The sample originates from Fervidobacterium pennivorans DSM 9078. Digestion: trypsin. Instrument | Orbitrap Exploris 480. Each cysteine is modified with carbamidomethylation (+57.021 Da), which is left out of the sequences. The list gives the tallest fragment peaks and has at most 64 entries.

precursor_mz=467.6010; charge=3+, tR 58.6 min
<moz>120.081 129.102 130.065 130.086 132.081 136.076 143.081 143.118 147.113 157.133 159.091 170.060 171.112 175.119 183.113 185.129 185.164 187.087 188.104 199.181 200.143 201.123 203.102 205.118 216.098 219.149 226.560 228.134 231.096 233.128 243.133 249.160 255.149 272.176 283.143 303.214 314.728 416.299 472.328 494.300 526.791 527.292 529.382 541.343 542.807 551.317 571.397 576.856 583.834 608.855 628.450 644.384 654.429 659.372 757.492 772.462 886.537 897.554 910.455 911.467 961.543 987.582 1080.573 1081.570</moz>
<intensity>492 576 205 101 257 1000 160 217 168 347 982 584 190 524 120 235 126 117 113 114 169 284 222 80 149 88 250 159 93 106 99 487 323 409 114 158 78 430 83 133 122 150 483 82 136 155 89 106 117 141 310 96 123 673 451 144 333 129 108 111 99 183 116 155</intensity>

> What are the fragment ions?
y1 +R (175.119); y2 +K (303.214); y3 +L (416.299); y4 +I (529.382); y5 +V (628.450); y5(2+) (314.728); y6 +E (757.492); y7 +E (886.537); y8 +T (987.582); y8(2+) (494.300); y9(2+) +N (551.317); y9-17(2+) (542.807); b9-18 (1080.573); a2 (272.176); Imm-W (159.091); b9-18 M+1 (1081.570)

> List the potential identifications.
WLNTEEVILKR (prob. 99%)

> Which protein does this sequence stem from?
Alpha-1,4 glucan phosphorylase (Ferpe_1806, H9UEB6), residues 57 to 67.

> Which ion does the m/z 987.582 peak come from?
The signal at m/z 987.582 is annotated y8: the last 8 residues (TEEVILKR), charge 1+.

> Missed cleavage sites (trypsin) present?
It contains 1, located after K10.